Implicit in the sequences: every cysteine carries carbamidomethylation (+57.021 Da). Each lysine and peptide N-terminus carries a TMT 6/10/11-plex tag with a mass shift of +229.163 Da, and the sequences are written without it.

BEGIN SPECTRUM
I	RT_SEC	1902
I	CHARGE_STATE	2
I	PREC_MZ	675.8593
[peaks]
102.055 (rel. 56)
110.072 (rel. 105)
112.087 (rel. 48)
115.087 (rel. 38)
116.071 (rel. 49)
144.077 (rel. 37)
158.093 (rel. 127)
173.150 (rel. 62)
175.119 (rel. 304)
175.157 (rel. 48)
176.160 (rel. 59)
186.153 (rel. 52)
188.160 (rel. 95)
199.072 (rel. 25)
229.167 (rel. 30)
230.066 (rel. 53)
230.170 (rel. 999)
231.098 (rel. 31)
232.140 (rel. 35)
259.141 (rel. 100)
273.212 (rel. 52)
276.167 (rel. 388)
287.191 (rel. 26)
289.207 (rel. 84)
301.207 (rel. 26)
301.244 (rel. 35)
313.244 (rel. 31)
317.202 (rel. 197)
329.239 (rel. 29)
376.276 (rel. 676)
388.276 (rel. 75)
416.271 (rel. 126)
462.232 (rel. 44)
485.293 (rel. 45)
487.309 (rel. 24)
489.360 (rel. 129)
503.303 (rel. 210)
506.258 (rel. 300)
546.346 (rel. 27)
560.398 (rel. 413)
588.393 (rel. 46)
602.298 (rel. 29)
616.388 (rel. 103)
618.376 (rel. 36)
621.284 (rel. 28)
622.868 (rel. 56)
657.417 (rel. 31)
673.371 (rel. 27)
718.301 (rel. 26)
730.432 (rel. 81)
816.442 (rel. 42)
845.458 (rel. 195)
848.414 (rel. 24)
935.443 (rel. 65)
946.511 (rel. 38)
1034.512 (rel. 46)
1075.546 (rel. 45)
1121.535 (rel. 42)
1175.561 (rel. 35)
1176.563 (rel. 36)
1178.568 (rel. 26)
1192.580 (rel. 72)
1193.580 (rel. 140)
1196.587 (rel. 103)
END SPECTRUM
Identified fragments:
| m/z | ion |
|---|---|
| 175.119 | y1 +R |
| 276.167 | y2 +T |
| 506.258 | y4 +TE |
| 621.284 | y5 +D |
| 848.414 | y7 +LN |
| 935.443 | y8 +S |
| 1034.512 | y9 +V |
| 317.202 | b1 +S |
| 416.271 | b2 +V |
| 503.303 | b3 +S |
| 616.388 | b4 +L |
| 730.432 | b5 +N |
| 845.458 | b6 +D |
| 946.511 | b7 +T |
| 1075.546 | b8 +E |
| 158.093 | y1-NH3 |
| 259.141 | y2-NH3 |
| 718.301 | y6-NH3 |
| 485.293 | b3-H2O |
| 289.207 | a1 |
| 388.276 | a2 |
| 588.393 | a4 |
| 102.055 | immonium E |
| 112.087 | immonium R-NH3 |
| 230.170 | tag ion |
Peptide: SVSLNDTETR 99%
Precursor error: +3.8 ppm
Explained intensity: 56%
Cleavages seen: 9 of 9
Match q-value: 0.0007
Source protein: Vesicle-associated membrane protein-associated protein A (Vapa, Q9WV55)
Location: 164-173
Neutral mass: 1349.704 Da
Peptide ends: one end was not made by the enzyme

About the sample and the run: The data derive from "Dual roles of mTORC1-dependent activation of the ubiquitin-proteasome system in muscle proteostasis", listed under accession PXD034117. Organism(s): Mus musculus. Sample conditions: material: skeletal muscle. Protease used: trypsin. What were the spectra measured on? Q Exactive HF.